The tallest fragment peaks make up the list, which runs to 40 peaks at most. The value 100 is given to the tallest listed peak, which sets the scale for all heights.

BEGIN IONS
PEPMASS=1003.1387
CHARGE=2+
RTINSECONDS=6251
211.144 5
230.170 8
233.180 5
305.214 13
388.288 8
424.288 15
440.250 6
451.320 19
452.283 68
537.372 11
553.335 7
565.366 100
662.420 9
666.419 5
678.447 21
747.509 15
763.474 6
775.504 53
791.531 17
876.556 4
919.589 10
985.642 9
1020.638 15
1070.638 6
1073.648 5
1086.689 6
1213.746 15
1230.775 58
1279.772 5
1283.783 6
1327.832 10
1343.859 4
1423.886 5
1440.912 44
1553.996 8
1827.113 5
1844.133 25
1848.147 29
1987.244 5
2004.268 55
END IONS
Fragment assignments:
y1 +K[TMTpro]	451.32
y3 +LN	678.45
y4 +L	791.53
y5 +Q	919.59
y6 +T	1020.64
y8 +PL	1230.78
y9 +L	1343.86
y11 +LP	1554.00
b1 +[TMTpro]-F	452.28
b2 +L	565.37
b3 +P	662.42
b4 +L	775.50
b6 +PL	985.64
b7 +T	1086.69
b9 +QL	1327.83
b10 +L	1440.91
y8-NH3	1213.75
b10-NH3	1423.89
a1	424.29
a2	537.37
a4	747.51
internal-LP	211.14
internal-PLTQ	440.25
internal-PLTQL	553.34
internal-PLTQLL	666.42
whole tag	305.21
Peptide matches:
1. [TMTpro]-FLPLPLTQLLNK[TMTpro] (prob. 0.99)
Modifications: a TMTpro tag on the N-terminus and a TMTpro tag on K12 | Elemental formula: C84[13C]14H163N17[15N]4O22 | Monoisotopic mass: 2004.2633 Da | Precursor error: -0.2 ppm | Explained intensity: 76% | Cleavages seen: 10 of 11 | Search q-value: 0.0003 | Taxon: Rattus norvegicus | Precursor neutral mass: 2004.263 Da | Order taken from the database: P5-L6

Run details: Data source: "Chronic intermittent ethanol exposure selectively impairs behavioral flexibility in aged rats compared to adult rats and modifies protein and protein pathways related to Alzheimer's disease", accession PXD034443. Sample species: Rattus norvegicus. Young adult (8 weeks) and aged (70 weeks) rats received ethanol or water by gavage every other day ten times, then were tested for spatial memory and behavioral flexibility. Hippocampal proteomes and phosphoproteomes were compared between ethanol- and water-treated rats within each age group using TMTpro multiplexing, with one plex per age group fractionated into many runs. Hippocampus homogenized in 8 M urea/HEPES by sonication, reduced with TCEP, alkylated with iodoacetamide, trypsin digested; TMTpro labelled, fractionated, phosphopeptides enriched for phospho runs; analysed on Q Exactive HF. Peptides were produced with trypsin as the protease. Spectra were acquired on Q Exactive HF.